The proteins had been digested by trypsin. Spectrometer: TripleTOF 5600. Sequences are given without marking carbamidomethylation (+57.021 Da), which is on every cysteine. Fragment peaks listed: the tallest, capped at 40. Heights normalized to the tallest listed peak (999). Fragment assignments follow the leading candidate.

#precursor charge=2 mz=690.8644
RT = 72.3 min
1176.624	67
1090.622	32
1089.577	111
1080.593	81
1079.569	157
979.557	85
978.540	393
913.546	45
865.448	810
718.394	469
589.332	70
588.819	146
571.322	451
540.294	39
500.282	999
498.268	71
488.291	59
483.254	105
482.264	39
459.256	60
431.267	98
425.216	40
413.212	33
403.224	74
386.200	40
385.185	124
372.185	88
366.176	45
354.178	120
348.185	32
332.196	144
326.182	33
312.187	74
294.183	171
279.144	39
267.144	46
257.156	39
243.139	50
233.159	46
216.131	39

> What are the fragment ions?
332.196 y3 +GQK, 403.224 y4 +A, 500.282 y5 +P, 571.322 y6 +A, 718.394 y7 +F, 865.448 y8 +F, 978.540 y9 +I, 1079.569 y10 +T, 540.294 y10(2+), 1176.624 y11 +P, 588.819 y11(2+), 386.200 y4-NH3, 483.254 y5-NH3, 385.185 b4-H2O, 498.268 b5-H2O, 312.187 int(PTI), 354.178 int(PAGQ), 366.176 int(FFA), 459.256 int(FPTI)

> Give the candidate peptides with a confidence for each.
GFPTIFFAPAGQK
Est. probability: 90%

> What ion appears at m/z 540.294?
What appears at m/z 540.294 is y10(2+), namely the last 10 residues (TIFFAPAGQK), charge 2+.